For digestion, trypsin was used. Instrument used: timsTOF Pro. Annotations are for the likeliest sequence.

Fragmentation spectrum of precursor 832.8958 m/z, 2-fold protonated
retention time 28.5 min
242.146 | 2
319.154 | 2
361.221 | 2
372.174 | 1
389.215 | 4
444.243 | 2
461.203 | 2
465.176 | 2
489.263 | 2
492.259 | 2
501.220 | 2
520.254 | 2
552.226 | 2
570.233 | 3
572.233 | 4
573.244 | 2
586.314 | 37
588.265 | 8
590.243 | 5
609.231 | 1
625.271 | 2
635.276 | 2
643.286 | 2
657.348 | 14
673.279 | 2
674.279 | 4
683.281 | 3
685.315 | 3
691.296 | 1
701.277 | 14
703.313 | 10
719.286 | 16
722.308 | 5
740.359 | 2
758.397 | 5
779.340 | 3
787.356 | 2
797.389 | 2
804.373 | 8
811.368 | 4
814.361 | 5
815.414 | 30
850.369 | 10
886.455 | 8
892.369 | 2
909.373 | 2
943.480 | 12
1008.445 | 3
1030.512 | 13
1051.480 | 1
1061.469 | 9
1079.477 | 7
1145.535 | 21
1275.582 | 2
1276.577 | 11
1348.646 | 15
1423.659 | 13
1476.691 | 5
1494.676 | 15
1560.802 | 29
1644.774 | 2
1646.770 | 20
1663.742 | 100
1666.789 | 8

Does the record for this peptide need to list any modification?
The answer is no.

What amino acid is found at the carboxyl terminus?
Lysine, symbol K.

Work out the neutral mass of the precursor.
Neutral mass: 1663.777 Da; formula: (m/z − 1.00728) × 2.

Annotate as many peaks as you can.
242.146 [b3+], 319.154 [y3+], 361.221 [a4+], 389.215 [b4+], 465.176 [int(AFMD)], 489.263 [y5+], 492.259 [a5+], 520.254 [b5+], 586.314 [y6+], 635.276 [b6+], 657.348 [y7+], 703.313 [y15-H2O++], 722.308 [b7+], 758.397 [y8+], 779.340 [b8+], 797.389 [y17++], 815.414 [y9+], 850.369 [b9+], 886.455 [y10+], 943.480 [y11+], 1008.445 [b11+], 1030.512 [y12+], 1051.480 [a12+], 1061.469 [b12-H2O+], 1079.477 [b12+], 1145.535 [y13+], 1276.577 [y14+], 1423.659 [y15+], 1476.691 [y16-H2O+], 1494.676 [y16+]

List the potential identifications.
AVAFMDSGAGTAPGLDGK
Conf.: 0.99